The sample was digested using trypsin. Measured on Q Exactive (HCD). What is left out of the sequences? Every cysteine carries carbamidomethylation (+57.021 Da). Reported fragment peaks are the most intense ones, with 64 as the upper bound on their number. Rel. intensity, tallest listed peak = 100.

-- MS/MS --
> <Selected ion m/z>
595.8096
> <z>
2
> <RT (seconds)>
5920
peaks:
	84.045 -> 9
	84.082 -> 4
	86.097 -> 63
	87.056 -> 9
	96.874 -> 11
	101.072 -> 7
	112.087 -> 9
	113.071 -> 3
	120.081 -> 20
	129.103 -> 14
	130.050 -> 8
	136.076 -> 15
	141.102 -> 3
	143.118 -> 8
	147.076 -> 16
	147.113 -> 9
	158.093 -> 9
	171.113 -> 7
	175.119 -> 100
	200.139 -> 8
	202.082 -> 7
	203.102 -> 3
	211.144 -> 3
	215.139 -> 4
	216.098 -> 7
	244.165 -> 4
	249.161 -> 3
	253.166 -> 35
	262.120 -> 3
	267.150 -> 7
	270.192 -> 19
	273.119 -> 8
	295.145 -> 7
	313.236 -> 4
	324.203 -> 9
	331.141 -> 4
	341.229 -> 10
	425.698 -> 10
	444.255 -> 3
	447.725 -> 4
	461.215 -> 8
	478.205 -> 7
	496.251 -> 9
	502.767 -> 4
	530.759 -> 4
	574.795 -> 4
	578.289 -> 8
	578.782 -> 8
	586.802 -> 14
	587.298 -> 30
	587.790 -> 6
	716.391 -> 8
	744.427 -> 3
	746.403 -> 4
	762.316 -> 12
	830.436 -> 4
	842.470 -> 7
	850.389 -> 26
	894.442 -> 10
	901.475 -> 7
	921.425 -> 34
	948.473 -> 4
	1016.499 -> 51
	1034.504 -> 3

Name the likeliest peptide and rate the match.
LRAPMFNADR
ID confidence: confident

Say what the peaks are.
m/z 175.119: y1
m/z 850.389: y7
m/z 425.698: y7^2
m/z 921.425: y8
m/z 461.215: y8^2
m/z 270.192: b2
m/z 341.229: b3
m/z 716.391: b6
m/z 830.436: b7
m/z 901.475: b8
m/z 1016.499: b9
m/z 158.093: y1-NH3
m/z 273.119: y2-NH3
m/z 530.759: y9-NH3^2
m/z 253.166: b2-NH3
m/z 324.203: b3-NH3
m/z 313.236: a3
m/z 586.802: precursor-H2O^2
m/z 587.298: precursor-NH3^2
m/z 262.120: int. FN
m/z 86.097: imm L/I
m/z 87.056: imm N
m/z 112.087: imm R-NH3
m/z 120.081: imm F